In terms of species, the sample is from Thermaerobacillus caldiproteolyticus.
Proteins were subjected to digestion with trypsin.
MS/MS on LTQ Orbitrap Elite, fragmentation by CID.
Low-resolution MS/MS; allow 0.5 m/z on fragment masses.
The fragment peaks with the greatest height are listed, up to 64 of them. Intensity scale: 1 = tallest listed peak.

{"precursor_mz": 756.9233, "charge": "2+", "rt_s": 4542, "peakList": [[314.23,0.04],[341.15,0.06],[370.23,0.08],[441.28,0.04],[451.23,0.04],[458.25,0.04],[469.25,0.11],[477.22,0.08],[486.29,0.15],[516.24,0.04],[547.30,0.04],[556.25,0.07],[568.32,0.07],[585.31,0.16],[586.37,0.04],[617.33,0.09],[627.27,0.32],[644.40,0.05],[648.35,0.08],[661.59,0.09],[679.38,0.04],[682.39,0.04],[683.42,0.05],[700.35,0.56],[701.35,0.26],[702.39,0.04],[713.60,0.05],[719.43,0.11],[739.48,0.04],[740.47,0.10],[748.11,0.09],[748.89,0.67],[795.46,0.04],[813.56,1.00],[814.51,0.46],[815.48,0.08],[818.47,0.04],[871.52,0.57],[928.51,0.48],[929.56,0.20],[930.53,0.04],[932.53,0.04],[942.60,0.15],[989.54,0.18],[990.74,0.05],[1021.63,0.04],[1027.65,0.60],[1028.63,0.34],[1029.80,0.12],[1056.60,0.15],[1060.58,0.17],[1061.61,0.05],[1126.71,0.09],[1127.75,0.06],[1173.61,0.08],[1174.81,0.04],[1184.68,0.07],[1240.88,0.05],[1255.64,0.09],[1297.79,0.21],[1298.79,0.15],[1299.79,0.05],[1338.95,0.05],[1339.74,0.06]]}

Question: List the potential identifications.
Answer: SKGNVVDPVTLIDR, very strong, 99%

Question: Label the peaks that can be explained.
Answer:
370.23,b4-NH3
458.25,a5
469.25,b5-NH3
486.29,b5
516.24,y4
568.32,b6-NH3
585.31,b6
586.37,b6 isotope
617.33,y5
682.39,b7-H2O
683.42,b7-NH3
700.35,b7
701.35,b7 isotope
713.60,y13++
748.11,parent-H2O++
748.89,parent-NH3++
795.46,y7-H2O
813.56,y7
814.51,y7 isotope
928.51,y8
929.56,y8 isotope
1027.65,y9
1028.63,y9 isotope
1126.71,y10
1127.75,y10 isotope
1297.79,y12
1298.79,y12 isotope

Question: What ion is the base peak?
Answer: The ion at m/z 813.56 is y7, corresponding to the last 7 residues (PVTLIDR), charge 1+.

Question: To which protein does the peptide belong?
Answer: Methionine--tRNA ligase (metG, A0A7V9Z9S7), residues 302 to 315.